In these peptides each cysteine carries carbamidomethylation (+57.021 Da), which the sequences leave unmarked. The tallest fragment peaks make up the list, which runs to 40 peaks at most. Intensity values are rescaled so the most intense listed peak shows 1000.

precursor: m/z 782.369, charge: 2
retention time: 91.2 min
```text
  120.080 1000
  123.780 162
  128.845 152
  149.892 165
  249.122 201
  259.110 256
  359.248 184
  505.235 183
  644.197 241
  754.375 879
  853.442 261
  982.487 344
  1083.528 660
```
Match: EFGFTEVTFTETR (prob. 90%)
Molecular formula: C71H102N16O24
Monoisotopic mass: 1562.7253 Da
Share of listed intensity explained: 77%
Cleavages seen: 4 of 12
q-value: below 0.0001
Protein: Anti-sigma-X factor RsiX (rsiX, P35166)
Taxon: Bacillus subtilis
Order taken from the database: E1-F4, T8-R13
Fragment annotation: 120.080 -> imm(F), 754.375 -> y6, 1083.528 -> y9, 982.487 -> y8, 853.442 -> y7, 259.110 -> b2-H2O, 249.122 -> a2

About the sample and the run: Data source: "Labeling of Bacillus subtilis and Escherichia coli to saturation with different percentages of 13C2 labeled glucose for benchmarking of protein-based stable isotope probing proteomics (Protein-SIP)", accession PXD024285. Organisms in this study: Escherichia coli and Bacillus subtilis subsp. subtilis 6051-HGW. The sample: strain: ATCC 6051; material: cells; medium: Bacillus minimal medium with glucose; treatment: glucose-2-13C labeling; dose: 0% 13C2 glucose (natural abundance). The protease used was trypsin. Acquired on Q Exactive Plus with HCD.